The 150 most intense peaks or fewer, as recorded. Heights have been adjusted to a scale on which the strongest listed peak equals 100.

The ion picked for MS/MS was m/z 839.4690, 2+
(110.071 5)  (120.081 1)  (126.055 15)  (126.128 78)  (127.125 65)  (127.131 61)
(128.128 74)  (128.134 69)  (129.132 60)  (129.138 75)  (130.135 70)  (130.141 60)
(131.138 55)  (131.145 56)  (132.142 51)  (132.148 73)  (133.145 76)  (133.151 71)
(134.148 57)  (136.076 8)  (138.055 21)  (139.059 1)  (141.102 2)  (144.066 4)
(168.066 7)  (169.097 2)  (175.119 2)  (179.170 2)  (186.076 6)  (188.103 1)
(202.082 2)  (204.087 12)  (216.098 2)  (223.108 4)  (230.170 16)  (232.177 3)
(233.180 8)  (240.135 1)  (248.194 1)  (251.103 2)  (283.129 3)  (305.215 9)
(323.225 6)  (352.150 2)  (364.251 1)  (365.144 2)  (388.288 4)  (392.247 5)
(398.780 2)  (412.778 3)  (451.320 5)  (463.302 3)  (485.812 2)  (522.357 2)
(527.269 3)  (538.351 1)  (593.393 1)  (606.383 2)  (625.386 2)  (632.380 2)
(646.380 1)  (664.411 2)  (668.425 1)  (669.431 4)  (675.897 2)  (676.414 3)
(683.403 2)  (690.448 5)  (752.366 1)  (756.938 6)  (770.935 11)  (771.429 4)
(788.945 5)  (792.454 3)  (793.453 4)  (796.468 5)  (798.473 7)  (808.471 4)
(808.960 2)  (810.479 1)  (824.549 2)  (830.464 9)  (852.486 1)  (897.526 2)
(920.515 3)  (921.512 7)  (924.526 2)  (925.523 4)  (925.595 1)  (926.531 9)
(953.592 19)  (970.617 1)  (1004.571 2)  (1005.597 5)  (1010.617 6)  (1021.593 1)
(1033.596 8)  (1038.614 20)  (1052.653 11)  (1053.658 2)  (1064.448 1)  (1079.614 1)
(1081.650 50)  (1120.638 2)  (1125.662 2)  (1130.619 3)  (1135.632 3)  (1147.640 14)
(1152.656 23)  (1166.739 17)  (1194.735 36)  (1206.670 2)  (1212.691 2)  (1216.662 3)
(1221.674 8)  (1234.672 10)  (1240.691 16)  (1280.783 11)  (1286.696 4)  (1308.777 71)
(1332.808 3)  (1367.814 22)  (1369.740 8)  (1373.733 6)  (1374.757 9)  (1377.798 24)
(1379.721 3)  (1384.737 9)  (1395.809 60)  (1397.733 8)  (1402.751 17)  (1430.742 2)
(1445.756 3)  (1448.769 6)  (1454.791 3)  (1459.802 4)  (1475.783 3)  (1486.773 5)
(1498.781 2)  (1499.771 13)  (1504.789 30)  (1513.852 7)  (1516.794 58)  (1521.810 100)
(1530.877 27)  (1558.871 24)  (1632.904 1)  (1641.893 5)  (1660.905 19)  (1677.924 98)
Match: [+304.2071]-SK[+304.2071]EQLNSYT
Match probability: 99%
Lower-ranked matches: n/a
Modifications: a TMTpro tag on the N-terminus and a TMTpro tag on K2
Calculated monoisotopic mass: 1676.9230 Da
Error: +0.2 ppm
Matched intensity: 69%
Bonds covered: 8 of 8
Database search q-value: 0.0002
Labelled peaks: 126.13 reporter ion | 127.13 reporter ion | 127.13 reporter ion | 128.13 reporter ion | 128.13 reporter ion | 129.13 reporter ion | 129.14 reporter ion | 130.14 reporter ion | 130.14 reporter ion | 131.14 reporter ion | 131.15 reporter ion | 132.14 reporter ion | 132.15 reporter ion | 133.15 reporter ion | 133.15 reporter ion | 134.15 reporter ion | 136.08 imm(Y) | 283.13 y2 | 305.22 tag ion | 352.15 y3-H2O | 364.25 a1 | 365.14 int NSY | 392.25 b1 | 646.38 b6-NH3++ | 770.94 b8-H2O++ | 824.55 b2 | 830.46 prec-H2O++ | 925.60 a3 | 953.59 b3 | 1053.66 a4 | 1081.65 b4 | 1166.74 a5 | 1194.74 b5 | 1280.78 a6 | 1286.70 y8 | 1308.78 b6 | 1367.81 a7 | 1377.80 b7-H2O | 1395.81 b7 | 1530.88 a8 | 1558.87 b8 | 1677.92 prec

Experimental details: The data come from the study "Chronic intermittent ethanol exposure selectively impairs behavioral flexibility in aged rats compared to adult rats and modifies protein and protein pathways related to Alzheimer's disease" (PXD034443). organism=Rattus norvegicus. Sample details: material: hippocampus; time: young adult (8 weeks old at start); tmt mix: ethanol gavage and water gavage rats; fraction: 3. The enzyme used for digestion was trypsin. The mass spectrometer used for acquisition was Q Exactive HF.